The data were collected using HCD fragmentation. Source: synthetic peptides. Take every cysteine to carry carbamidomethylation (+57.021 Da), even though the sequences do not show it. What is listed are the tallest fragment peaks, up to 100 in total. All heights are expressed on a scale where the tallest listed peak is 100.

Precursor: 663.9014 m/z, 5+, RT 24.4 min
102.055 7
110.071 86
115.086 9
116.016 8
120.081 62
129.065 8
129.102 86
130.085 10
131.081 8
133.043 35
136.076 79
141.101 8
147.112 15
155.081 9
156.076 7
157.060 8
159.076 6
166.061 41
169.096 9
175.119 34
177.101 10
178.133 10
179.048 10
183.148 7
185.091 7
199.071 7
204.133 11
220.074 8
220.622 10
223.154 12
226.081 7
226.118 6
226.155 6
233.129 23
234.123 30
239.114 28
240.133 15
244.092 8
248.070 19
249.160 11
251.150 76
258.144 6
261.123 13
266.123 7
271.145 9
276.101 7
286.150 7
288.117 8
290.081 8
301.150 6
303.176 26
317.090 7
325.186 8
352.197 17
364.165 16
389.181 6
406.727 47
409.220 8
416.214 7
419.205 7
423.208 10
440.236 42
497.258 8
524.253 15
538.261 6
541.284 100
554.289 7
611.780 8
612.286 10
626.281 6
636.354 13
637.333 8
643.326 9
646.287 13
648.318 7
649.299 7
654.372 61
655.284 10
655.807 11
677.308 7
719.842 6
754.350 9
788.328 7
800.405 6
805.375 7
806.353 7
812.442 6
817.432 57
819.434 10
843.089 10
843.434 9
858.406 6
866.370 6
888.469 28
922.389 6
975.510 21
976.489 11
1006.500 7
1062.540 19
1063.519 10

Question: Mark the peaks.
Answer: 175.119 -> y1, 303.176 -> y2, 440.236 -> y3, 220.622 -> y3++, 541.284 -> y4, 271.145 -> y4++, 654.372 -> y5, 817.432 -> y6, 888.469 -> y7, 975.510 -> y8, 1062.540 -> y9, 611.780 -> y10++, 251.150 -> b2, 352.197 -> b3, 409.220 -> b4, 538.261 -> b5, 286.150 -> y2-NH3, 423.208 -> y3-NH3, 524.253 -> y4-NH3, 636.354 -> y5-H2O, 637.333 -> y5-NH3, 800.405 -> y6-NH3, 223.154 -> a2, 131.081 -> int(TG-CO), 159.076 -> int(TG), 220.074 -> int(SC-CO), 226.155 -> int(KP), 233.129 -> int(PY-CO), 239.114 -> int(HT), 240.133 -> int(EK-H2O), 248.070 -> int(SC), 258.144 -> int(EK), 261.123 -> int(PY), 266.123 -> int(HQ), 288.117 -> int(TGE), 290.081 -> int(EC), 389.181 -> int(PYQ), 416.214 -> int(TGEK), 677.308 -> int(PYQCK), 806.353 -> int(PYQCKE), 102.055 -> imm(E), 110.071 -> imm(H), 120.081 -> imm(F), 133.043 -> imm(C(cam)), 136.076 -> imm(Y), 612.286 -> y10++ isotope

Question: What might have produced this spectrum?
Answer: IHTGEKPYQCKECGNGFSCSSAYITHQR - 99%

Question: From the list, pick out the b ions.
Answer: b2, b3, b4 and b5.

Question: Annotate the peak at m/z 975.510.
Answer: The peak at m/z 975.510 is assigned to y8, which represents the last 8 residues (SAYITHQR), charge 1+.

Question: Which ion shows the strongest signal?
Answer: The annotation at m/z 541.284 is y4, which stands for the last 4 residues (THQR), charge 1+.